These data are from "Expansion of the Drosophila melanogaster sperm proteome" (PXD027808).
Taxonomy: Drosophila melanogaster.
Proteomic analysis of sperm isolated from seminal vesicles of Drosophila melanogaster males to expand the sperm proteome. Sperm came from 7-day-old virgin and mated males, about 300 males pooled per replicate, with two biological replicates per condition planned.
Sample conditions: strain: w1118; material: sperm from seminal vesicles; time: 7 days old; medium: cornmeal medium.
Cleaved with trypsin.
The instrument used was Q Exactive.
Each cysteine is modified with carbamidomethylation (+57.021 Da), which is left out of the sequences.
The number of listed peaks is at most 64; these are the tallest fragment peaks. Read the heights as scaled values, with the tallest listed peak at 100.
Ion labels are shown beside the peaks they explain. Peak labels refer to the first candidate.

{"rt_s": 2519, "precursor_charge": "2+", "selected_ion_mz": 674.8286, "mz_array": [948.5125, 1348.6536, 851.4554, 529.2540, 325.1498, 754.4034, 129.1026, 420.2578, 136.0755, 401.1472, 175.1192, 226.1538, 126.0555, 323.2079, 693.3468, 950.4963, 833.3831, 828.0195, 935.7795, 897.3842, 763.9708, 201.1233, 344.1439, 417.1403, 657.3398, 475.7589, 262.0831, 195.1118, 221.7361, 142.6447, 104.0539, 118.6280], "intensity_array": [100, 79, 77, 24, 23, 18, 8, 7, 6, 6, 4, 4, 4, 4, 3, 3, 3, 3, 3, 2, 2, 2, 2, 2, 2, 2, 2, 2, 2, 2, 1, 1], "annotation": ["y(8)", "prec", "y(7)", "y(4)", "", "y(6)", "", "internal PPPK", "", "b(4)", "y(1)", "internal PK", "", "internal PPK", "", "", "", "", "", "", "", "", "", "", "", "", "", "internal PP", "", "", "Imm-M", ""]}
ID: [Gln->pyro-Glu]-QTGMPPPKPPCR
P(correct): 99%
Chemical formula: C58H93N17O16S2 | Precursor error: -0.1 ppm | Share of listed intensity explained: 81% | Bonds covered: 5 of 11 | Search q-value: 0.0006 | From protein: GH11706p (Dmel\CG14355, Q9VFM5) | Precursor neutral mass: 1347.643 Da | Order not fixed by the main ion series: Q1-M4, P7-K8, P9-C11